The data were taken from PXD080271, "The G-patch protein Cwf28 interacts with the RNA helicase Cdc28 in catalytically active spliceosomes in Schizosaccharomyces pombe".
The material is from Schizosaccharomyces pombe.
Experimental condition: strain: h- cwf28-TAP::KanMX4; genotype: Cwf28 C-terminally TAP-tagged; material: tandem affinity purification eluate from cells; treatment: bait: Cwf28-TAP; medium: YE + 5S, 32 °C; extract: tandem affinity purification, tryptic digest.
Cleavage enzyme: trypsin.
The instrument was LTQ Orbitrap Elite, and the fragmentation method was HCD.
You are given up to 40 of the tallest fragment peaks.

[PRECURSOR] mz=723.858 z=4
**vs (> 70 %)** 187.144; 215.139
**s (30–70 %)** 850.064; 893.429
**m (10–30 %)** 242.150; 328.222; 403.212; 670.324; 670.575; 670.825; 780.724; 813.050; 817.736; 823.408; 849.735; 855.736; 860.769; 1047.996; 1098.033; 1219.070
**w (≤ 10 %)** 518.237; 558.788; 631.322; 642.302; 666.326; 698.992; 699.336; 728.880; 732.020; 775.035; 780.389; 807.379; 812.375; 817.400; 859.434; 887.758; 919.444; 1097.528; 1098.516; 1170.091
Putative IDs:
#1 TIIQNEVEQTLS(+79.97)PKDEKDLLDPMR (prob. 0.98)
Elemental formula: C120H203N32O46PS; Share of listed intensity explained: 76%; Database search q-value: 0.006; Neutral mass: 2891.403 Da; Order not shown by the fragments: T1-I2, E8-Q9, T10-L11, P13-D15, E16-K17, D18-L19, P22-R24
Assigned peaks: 187.144 [a2] | 215.139 [b2] | 242.150 [IQ internal] | 328.222 [b3] | 403.212 [y3] | 518.237 [y4] | 558.788 [y9^2+] | 631.322 [y5] | 670.324 [y22^4+] | 670.575 [y22^4+ M+1] | 670.825 [y22^4+ M+2] | 698.992 [y17^3+] | 728.880 [y12^2+] | 732.020 [y18^3+] | 775.035 [y19^3+] | 812.375 [y13^2+] | 813.050 [y20^3+] | 855.736 [y21^3+] | 859.434 [y7] | 893.429 [y22^3+] | 919.444 [y15^2+] | 1047.996 [y17^2+] | 1097.528 [y18^2+] | 1098.033 [y18^2+ M+1] | 1170.091 [y20-98^2+] | 1219.070 [y20^2+]